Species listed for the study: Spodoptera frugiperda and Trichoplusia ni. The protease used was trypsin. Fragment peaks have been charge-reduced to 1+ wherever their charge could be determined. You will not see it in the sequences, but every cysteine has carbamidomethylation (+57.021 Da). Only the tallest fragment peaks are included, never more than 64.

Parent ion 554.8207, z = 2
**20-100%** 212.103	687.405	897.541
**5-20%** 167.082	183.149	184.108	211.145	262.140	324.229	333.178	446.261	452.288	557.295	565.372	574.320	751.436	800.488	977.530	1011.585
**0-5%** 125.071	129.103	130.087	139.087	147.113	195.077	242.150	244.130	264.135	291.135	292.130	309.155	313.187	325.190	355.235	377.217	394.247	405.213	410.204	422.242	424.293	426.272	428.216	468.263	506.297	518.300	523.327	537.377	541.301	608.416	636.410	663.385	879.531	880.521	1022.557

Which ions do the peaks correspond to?
y1 at 147.11; y2 at 262.14; y3 at 333.18; y4 at 446.26; y5 at 574.32; y6 at 687.41; y7 at 800.49; y8 at 897.54; y9 at 1011.59; y9^2 at 506.30; b2 at 212.10; b3 at 309.16; b4 at 422.24; b6 at 663.39; y1-H2O at 129.10; y1-NH3 at 130.09; y2-H2O at 244.13; y5-NH3 at 557.30; y8-H2O at 879.53; y8-NH3 at 880.52; b2-NH3 at 195.08; b3-NH3 at 292.13; b4-NH3 at 405.21; b5-NH3 at 518.30; a2 at 184.11; a4 at 394.25; int. PL-CO at 183.15; int. PL at 211.15; int. IQ at 242.15; int. QLA at 313.19; int. PLI at 324.23; int. NPL at 325.19; int. LIQ at 355.24; int. IQLA at 426.27; int. QLAD at 428.22; int. PLIQ at 452.29; int. PLIQL at 565.37; int. PLIQLA at 636.41

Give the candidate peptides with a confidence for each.
PNPLIQLADK, 99%

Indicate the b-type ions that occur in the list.
b2, b3, b4 and b6.

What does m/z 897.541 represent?
That peak, m/z 897.541, is y8: the last 8 residues (PLIQLADK), charge 1+.